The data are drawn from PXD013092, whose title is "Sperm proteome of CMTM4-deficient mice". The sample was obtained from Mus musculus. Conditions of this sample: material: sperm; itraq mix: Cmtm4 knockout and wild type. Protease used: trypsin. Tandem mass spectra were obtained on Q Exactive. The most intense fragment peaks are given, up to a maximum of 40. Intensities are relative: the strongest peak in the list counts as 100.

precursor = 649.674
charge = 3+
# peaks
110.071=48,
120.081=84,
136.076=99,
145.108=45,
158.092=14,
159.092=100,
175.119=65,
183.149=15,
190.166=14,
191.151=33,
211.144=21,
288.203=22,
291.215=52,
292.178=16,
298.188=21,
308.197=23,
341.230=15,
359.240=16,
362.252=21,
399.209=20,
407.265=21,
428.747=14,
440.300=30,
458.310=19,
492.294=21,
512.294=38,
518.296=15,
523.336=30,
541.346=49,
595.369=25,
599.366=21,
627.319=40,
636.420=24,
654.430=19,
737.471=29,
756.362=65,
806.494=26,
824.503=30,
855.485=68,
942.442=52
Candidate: [iTRAQ4plex]-PVVTLTSYWEDISHR, very high, 99%
Modifications: an iTRAQ 4-plex tag on the N-terminus | Elemental formula: C86[13C]3H135N22[15N]O26 | Matched intensity: 59% | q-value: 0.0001
Fragment matches: y(1) 175.12; y(3) 399.21; y(4) 512.29; y(5) 627.32; y(6) 756.36; y(7) 942.44; b(2) 341.23; b(3) 440.30; b(4) 541.35; b(5) 654.43; y(1)-NH3 158.09; b(4)-H2O 523.34; b(5)-H2O 636.42; b(6)-H2O 737.47; b(7)-H2O 824.50; immonium H 110.07; immonium Y 136.08; immonium W 159.09; whole tag 145.11